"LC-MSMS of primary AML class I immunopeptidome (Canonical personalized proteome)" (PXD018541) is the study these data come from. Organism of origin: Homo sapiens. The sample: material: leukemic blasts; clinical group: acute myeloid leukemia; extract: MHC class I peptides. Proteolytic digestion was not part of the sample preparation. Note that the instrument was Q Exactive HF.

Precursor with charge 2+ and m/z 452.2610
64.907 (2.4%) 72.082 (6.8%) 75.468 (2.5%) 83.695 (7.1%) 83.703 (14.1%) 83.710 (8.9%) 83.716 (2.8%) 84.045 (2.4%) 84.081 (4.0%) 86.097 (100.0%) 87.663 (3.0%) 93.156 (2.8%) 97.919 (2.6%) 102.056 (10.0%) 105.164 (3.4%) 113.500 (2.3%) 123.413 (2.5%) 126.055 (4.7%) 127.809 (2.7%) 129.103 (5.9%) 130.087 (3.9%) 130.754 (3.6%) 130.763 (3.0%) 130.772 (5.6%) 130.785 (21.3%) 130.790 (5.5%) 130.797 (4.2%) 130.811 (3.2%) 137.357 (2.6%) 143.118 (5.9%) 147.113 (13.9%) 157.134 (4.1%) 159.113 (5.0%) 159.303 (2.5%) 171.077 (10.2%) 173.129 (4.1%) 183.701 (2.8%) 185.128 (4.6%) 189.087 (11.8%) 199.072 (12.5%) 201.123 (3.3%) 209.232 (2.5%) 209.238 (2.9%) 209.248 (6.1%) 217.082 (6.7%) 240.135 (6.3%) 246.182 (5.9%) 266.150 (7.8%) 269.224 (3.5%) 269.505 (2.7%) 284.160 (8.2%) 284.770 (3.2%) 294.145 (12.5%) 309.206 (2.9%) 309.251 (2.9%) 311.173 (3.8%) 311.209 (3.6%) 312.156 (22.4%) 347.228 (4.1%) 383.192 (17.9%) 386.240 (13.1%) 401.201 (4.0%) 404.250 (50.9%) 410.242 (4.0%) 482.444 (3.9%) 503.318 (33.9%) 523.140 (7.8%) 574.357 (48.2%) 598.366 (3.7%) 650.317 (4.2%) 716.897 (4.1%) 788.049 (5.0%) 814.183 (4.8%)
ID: ESIAVGTVK [0.99]
Modified residues: none | Formula: C39H70N10O14 | Calculated mass: 902.5073 Da | Mass error: +0.2 ppm | Cleavages seen: 7 of 8 | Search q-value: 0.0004 | Residues whose order the peaks leave open: E1-S2
Peak annotations: L/I immonium (86.097), y4 (404.250), y6 (574.357), y5 (503.318), b3-H2O (312.156), b4-H2O (383.192), y1 (147.113), y4-H2O (386.240), b2-H2O (199.072), a2 (189.087), a1 (102.056), V immonium (72.082), b2 (217.082), y2 (246.182), y1-H2O (129.103), IA internal (185.128), SI-CO internal (173.129), y3 (347.228), IA-CO internal (157.134), K-NH3 immonium (84.081), b4 (401.201), y1-NH3 (130.087), SI internal (201.123), E-H2O immonium (84.045)